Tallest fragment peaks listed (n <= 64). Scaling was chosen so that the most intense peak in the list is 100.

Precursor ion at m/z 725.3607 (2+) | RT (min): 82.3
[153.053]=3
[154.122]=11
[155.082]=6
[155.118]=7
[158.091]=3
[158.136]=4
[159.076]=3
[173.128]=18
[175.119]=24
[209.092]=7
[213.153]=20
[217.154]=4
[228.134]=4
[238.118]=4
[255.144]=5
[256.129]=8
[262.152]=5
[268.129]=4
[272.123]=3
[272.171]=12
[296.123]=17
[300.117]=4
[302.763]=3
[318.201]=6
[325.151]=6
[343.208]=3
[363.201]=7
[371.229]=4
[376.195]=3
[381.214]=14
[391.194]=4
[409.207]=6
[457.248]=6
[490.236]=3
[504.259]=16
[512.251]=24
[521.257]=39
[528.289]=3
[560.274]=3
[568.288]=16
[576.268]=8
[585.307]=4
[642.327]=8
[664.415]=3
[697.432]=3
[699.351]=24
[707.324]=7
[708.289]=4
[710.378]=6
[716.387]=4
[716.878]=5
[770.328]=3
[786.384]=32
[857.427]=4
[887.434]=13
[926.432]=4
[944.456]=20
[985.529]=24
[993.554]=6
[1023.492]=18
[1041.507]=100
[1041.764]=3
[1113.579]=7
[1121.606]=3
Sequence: [Gln->pyro-Glu]-QPSLPGTSGGGAGGAPR 99%
Backbone bonds with an ion: 14 of 16; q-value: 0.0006; Protein's organism: Chlamydomonas reinhardtii; Order not fixed by the main ion series: Q1-P2
Matched peaks:
- 175.119: y1
- 272.171: y2
- 343.208: y3
- 457.248: y5
- 528.289: y6
- 585.307: y7
- 642.327: y8
- 699.351: y9
- 786.384: y10
- 887.434: y11
- 944.456: y12
- 1041.507: y13
- 521.257: y13++
- 209.092: b2
- 296.123: b3
- 409.207: b4
- 158.091: y1-NH3
- 255.144: y2-NH3
- 568.288: y7-NH3
- 926.432: y12-H2O
- 1023.492: y13-H2O
- 512.251: y13-H2O++
- 391.194: b4-H2O
- 268.129: a3
- 381.214: a4
- 155.082: int(PG)
- 159.076: int(GT)
- 238.118: int(PGT-H2O)
- 256.129: int(PGT)

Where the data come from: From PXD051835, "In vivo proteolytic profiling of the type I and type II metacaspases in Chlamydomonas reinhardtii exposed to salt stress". Biological source: Chlamydomonas reinhardtii. The sample: material: cells; extract: N-terminal peptides enriched by strong cation exchange; mix: wild type (light label) and metacaspase mutant (heavy label). The protein sample was treated with trypsin for digestion. Instrument: Q Exactive HF; fragmentation: HCD.